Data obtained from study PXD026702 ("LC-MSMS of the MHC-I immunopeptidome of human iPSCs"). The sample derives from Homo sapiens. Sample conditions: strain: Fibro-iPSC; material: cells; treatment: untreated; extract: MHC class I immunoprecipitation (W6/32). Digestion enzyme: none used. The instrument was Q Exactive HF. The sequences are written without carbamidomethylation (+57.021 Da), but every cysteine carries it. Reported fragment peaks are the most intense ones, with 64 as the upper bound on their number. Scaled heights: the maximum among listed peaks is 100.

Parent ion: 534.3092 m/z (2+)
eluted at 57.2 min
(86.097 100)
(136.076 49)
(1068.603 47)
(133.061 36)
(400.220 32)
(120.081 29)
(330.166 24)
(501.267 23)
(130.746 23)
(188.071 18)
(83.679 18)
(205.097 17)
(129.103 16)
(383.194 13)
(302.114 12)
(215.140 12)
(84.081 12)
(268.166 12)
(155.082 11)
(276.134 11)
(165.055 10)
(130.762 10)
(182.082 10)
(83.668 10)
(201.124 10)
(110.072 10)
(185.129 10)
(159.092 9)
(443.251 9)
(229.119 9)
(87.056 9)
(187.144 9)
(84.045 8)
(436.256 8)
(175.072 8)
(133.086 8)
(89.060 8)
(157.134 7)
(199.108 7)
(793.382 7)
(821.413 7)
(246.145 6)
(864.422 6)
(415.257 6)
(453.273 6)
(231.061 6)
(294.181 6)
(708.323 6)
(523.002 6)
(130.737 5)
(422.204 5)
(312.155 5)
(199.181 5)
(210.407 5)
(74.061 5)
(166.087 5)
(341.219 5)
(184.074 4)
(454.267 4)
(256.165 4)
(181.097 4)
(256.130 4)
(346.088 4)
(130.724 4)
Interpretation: IAAPTITPGLN - 0.99
Monoisotopic mass: 1066.6023 Da
Precursor mass error: +1.5 ppm
Share of listed intensity explained: 35%
Bond coverage: 7 of 10
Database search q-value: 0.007
Precursor neutral mass: 1066.604 Da
Explained peaks: 74.061 (imm(T)); 86.097 (imm(L/I)); 87.056 (imm(N)); 133.061 (y1+); 157.134 (a2+); 185.129 (b2+); 229.119 (y2-NH3+); 246.145 (y2+); 256.130 (int(TPG)); 256.165 (b3+); 268.166 (int(PGL)); 383.194 (y4-NH3+); 400.220 (y4+); 436.256 (b5-H2O+); 454.267 (b5+); 501.267 (y5+)